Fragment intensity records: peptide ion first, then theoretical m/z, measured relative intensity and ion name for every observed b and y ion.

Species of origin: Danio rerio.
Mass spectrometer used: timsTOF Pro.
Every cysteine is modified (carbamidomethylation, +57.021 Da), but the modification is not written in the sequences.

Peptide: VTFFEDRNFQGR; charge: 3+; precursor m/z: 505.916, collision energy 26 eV
360.199=63 [y3]
389.209=85 [y6^2]
446.723=87 [y7^2]
507.267=47 [y4]
511.244=100 [y8^2]
584.778=71 [y9^2]
621.310=44 [y5]
658.313=81 [y10^2]
708.836=30 [y11^2]
739.330=7 [b6]

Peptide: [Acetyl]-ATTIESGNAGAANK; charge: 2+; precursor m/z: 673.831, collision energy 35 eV
316.150=52 [b3]
332.193=51 [y3]
403.230=26 [y4]
429.234=21 [b4]
460.251=44 [y5]
531.289=27 [y6]
558.277=100 [b5]
645.331=57 [y7]
702.353=21 [y8]
789.385=60 [y9]
887.411=13 [b9]
918.428=44 [y10]
1031.512=21 [y11]

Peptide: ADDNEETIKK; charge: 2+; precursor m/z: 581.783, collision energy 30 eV
275.208=73 [y2]
302.098=30 [b3]
388.292=74 [y3]
416.141=26 [b4]
489.340=38 [y4]
545.184=93 [b5]
618.382=61 [y5]
674.226=7 [b6]
747.425=100 [y6]
775.274=27 [b7]
861.468=82 [y7]
888.358=28 [b8]
976.495=69 [y8]
1016.453=18 [b9]
1091.521=30 [y9]

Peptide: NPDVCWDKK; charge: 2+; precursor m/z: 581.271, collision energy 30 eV
212.103=64 [b2]
275.208=100 [y2]
327.130=68 [b3]
390.235=32 [y3]
426.198=36 [b4]
576.314=47 [y4]
586.229=38 [b5]
736.345=62 [y5]
835.413=62 [y6]
950.440=52 [y7]
1015.430=61 [b8]
1047.493=32 [y8]

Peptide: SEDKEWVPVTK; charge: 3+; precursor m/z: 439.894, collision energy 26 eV
222.644=21 [y4^2]
248.160=33 [y2]
332.109=23 [b3]
347.229=100 [y3]
388.167=30 [b6^2]
444.282=98 [y4]
460.204=29 [b4]
493.787=29 [y8^2]
543.350=33 [y5]
551.301=30 [y9^2]
589.246=58 [b5]
615.822=19 [y10^2]
729.429=26 [y6]
775.326=43 [b6]
858.472=24 [y7]
874.394=20 [b7]
971.447=11 [b8]

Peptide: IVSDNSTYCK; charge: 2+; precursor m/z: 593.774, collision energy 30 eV
213.160=7 [b2]
307.143=21 [y2]
470.207=23 [y3]
529.262=16 [b5]
571.254=31 [y4]
616.294=30 [b6]
658.286=35 [y5]
717.341=8 [b7]
772.329=17 [y6]
887.356=7 [y7]
974.388=100 [y8]
1073.457=26 [y9]

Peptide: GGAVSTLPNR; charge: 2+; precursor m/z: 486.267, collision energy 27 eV
186.087=49 [b3]
289.162=5 [y2]
372.188=33 [b5]
386.215=31 [y3]
499.299=34 [y4]
586.320=18 [b7]
600.346=34 [y5]
687.378=100 [y6]
786.447=25 [y7]

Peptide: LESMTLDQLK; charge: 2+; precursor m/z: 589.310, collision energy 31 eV
243.134=3 [b2]
260.197=13 [y2]
330.166=41 [b3]
388.255=12 [y3]
461.206=12 [b4]
503.282=21 [y4]
562.254=3 [b5]
616.366=32 [y5]
675.338=13 [b6]
717.414=6 [y6]
790.365=6 [b7]
848.455=3 [y7]
918.424=2 [b8]
935.487=100 [y8]
1031.508=4 [b9]
1064.529=16 [y9]

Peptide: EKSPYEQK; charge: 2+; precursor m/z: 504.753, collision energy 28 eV
258.145=47 [b2]
275.171=28 [y2]
345.177=54 [b3]
404.214=47 [y3]
442.230=28 [b4]
567.277=29 [y4]
605.293=22 [b5]
664.330=100 [y5]
734.336=29 [b6]
751.362=87 [y6]
862.394=21 [b7]

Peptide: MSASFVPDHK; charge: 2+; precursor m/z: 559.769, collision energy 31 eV
219.080=16 [b2]
284.172=30 [y2]
377.149=24 [b4]
399.199=34 [y3]
496.251=100 [y4]
595.320=29 [y5]
720.339=18 [b7]
742.388=38 [y6]
829.420=20 [y7]
900.457=14 [y8]
987.489=19 [y9]

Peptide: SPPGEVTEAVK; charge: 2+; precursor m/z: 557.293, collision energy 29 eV
282.145=14 [b3]
317.218=25 [y3]
446.261=36 [y4]
468.209=45 [b5]
547.309=33 [y5]
567.277=62 [b6]
646.377=100 [y6]
775.420=11 [y7]
832.441=23 [y8]
868.405=13 [b9]
929.494=76 [y9]

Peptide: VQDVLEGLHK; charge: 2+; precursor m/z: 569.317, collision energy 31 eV
228.134=49 [b2]
284.172=28 [y2]
343.161=55 [b3]
397.256=52 [y3]
442.230=17 [b4]
454.277=52 [y4]
583.320=100 [y5]
684.356=16 [b6]
696.404=35 [y6]
795.472=51 [y7]
910.499=55 [y8]
991.521=52 [b9]
1038.558=31 [y9]